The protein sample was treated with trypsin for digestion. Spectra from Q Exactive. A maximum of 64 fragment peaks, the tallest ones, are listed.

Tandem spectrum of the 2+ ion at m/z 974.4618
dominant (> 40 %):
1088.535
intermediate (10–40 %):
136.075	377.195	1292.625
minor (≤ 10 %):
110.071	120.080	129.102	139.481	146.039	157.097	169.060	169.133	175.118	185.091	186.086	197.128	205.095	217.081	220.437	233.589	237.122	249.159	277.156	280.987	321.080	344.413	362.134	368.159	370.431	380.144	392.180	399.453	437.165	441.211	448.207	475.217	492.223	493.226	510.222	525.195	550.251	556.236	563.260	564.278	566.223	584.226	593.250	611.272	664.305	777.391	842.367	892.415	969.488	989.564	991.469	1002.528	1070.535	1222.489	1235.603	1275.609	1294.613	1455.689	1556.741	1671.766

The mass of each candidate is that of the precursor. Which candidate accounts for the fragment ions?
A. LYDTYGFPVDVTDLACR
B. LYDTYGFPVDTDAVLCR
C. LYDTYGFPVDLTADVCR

Choice C, LYDTYGFPVDLTADVCR.

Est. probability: 99%
Annotated peaks: 1088.535 -> y10; 1292.625 -> y12; 136.075 -> imm Y; 377.195 -> y3; 1235.603 -> y11; 392.180 -> b3; 380.144 -> internal-YDT; 249.159 -> a2; 777.391 -> y7; 362.134 -> internal-YDT-H2O; 892.415 -> y8; 217.081 -> internal-DT; 1455.689 -> y13; 120.080 -> imm F; 493.226 -> b4; 175.118 -> y1; 475.217 -> b4-H2O; 437.165 -> internal-DTYG; 1556.741 -> y14; 368.159 -> internal-YGF; 1671.766 -> y15; 563.260 -> y5; 664.305 -> y6; 1275.609 -> y12-NH3; 492.223 -> y4; 169.133 -> internal-PV-CO; 842.367 -> b7-H2O; 197.128 -> internal-PV; 277.156 -> b2; 205.095 -> internal-GF; 1070.535 -> y10-H2O